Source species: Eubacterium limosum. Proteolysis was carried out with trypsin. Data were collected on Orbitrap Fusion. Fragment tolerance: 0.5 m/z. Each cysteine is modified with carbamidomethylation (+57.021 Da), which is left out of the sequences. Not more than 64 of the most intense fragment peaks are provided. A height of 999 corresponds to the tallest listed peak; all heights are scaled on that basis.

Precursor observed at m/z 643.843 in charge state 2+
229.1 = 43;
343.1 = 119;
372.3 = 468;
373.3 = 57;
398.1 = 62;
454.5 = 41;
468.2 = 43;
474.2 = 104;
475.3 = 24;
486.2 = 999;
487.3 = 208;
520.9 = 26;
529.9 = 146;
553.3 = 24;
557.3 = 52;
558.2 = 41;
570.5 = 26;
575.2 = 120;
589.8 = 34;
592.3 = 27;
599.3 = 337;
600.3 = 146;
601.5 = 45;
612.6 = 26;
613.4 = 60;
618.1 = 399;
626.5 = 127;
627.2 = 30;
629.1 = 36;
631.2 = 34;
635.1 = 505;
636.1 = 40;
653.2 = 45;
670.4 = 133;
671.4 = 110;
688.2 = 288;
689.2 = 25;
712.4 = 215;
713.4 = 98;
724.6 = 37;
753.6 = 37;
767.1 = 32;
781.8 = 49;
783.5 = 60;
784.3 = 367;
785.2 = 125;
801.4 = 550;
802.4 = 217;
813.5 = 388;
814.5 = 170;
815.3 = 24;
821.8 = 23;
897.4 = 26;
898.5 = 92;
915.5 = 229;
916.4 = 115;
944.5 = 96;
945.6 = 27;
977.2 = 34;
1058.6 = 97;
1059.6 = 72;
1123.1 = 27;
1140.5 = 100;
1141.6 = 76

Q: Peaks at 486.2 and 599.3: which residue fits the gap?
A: Subtraction gives 113.1, which matches the residue mass of leucine or isoleucine (L/I) (113.1).

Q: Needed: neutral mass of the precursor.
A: Subtract 1.00728 from the m/z and multiply the result by 2: 1285.671 Da.

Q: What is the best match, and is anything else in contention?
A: DLNMTLINPQK
Match confidence: near certain, 99%

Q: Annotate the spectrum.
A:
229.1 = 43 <b2>;
343.1 = 119 <b3>;
372.3 = 468 <y3>;
373.3 = 57 <y3 13C>;
398.1 = 62 <unknown>;
454.5 = 41 <unknown>;
468.2 = 43 <y4-H2O>;
474.2 = 104 <b4>;
475.3 = 24 <b4 13C>;
486.2 = 999 <y4>;
487.3 = 208 <y4 13C>;
520.9 = 26 <unknown>;
529.9 = 146 <y9^2>;
553.3 = 24 <unknown>;
557.3 = 52 <b5-H2O>;
558.2 = 41 <unknown>;
570.5 = 26 <unknown>;
575.2 = 120 <b5>;
589.8 = 34 <unknown>;
592.3 = 27 <unknown>;
599.3 = 337 <y5>;
600.3 = 146 <y5 13C>;
601.5 = 45 <unknown>;
612.6 = 26 <unknown>;
613.4 = 60 <unknown>;
618.1 = 399 <unknown>;
626.5 = 127 <unknown>;
627.2 = 30 <unknown>;
629.1 = 36 <unknown>;
631.2 = 34 <unknown>;
635.1 = 505 <precursor-H2O^2>;
636.1 = 40 <unknown>;
653.2 = 45 <unknown>;
670.4 = 133 <b6-H2O>;
671.4 = 110 <unknown>;
688.2 = 288 <b6>;
689.2 = 25 <b6 13C>;
712.4 = 215 <y6>;
713.4 = 98 <y6 13C>;
724.6 = 37 <unknown>;
753.6 = 37 <unknown>;
767.1 = 32 <unknown>;
781.8 = 49 <unknown>;
783.5 = 60 <b7-H2O>;
784.3 = 367 <unknown>;
785.2 = 125 <unknown>;
801.4 = 550 <b7>;
802.4 = 217 <b7 13C>;
813.5 = 388 <y7>;
814.5 = 170 <y7 13C>;
815.3 = 24 <unknown>;
821.8 = 23 <unknown>;
897.4 = 26 <b8-H2O>;
898.5 = 92 <b8-NH3>;
915.5 = 229 <b8>;
916.4 = 115 <b8 13C>;
944.5 = 96 <y8>;
945.6 = 27 <y8 13C>;
977.2 = 34 <unknown>;
1058.6 = 97 <y9>;
1059.6 = 72 <y9 13C>;
1123.1 = 27 <unknown>;
1140.5 = 100 <b10>;
1141.6 = 76 <b10 13C>

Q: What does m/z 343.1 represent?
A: Ion: b3. m/z: 343.1. Corresponds to the first 3 residues (DLN), charge 1+.

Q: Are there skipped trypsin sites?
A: No missed cleavages.

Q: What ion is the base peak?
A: At m/z 486.2: y4, corresponding to the last 4 residues (NPQK), charge 1+.